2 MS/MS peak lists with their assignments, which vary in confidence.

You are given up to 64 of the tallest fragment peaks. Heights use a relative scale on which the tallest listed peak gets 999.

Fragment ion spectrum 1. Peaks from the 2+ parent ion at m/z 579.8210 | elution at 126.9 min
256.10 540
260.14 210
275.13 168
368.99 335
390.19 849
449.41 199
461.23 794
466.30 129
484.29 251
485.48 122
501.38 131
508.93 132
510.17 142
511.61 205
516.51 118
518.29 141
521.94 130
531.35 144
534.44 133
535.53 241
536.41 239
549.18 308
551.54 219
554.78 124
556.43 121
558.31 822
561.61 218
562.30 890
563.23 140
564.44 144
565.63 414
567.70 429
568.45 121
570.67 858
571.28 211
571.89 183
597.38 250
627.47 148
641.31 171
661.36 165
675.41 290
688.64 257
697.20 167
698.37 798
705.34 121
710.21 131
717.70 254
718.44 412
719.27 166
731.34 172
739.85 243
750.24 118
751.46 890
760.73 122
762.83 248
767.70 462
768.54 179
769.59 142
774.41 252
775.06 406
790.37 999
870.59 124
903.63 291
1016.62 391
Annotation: y7 = 790.37; y5 = 562.30; b7-H2O = 751.46; precursor-H2O^2 = 570.67; y3 = 390.19; b6 = 698.37; y4 = 461.23; b2 = 256.10; y9 = 1016.62; y8 = 903.63; y6 = 675.41; b4 = 484.29; b5 = 597.38; y2 = 275.13; y5 isotope = 563.23; y9^2 = 508.93; b4-H2O = 466.30
Possible identities:
1. [Carbamyl]-VLIDLTADQK, 80%

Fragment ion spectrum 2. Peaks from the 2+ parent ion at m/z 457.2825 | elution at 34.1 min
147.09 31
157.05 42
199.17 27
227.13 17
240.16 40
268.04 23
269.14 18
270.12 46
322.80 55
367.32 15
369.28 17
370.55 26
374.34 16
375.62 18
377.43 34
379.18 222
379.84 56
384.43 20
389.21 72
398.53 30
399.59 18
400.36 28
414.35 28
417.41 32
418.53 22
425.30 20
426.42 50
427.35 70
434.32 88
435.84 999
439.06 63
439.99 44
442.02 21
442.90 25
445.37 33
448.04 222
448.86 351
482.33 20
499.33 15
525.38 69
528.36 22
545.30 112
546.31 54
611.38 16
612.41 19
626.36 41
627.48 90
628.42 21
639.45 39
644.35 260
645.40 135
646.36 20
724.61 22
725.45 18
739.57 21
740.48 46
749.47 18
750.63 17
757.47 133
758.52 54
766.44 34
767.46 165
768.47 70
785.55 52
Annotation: y6 = 644.35; y7^2 = 379.18; precursor-H2O^2 = 448.04; b7 = 767.46; y6 isotope = 645.40; y7 = 757.47; y5 = 545.30; y4 = 389.21; b7 isotope = 768.47; b4 = 525.38; y5 isotope = 546.31; y7 isotope = 758.52; y7-NH3 = 740.48; b2 = 270.12; b1 = 157.05; y6-H2O = 626.36; b6 = 639.45; y1 = 147.09; y5-NH3 = 528.36; b7-H2O = 749.47; b3 = 369.28
Possible identities:
1. [Carbamyl]-IIVRGGQK, 80%

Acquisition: Source species: Bacillus subtilis subsp. subtilis str. 168. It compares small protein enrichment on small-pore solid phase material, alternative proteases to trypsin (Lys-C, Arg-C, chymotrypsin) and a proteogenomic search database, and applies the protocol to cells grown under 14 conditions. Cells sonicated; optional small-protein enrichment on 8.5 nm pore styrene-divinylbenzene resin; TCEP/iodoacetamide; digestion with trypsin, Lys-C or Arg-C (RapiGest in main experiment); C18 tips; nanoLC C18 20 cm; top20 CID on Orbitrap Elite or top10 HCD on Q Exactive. Sample conditions: strain: 168 trp+; material: cells; extract: Lys-C digest; method: LTQ Orbitrap Elite, CID. Cleavage enzyme: trypsin. The peptide ions were fragmented by CID. Fragment tolerance: 0.5 m/z.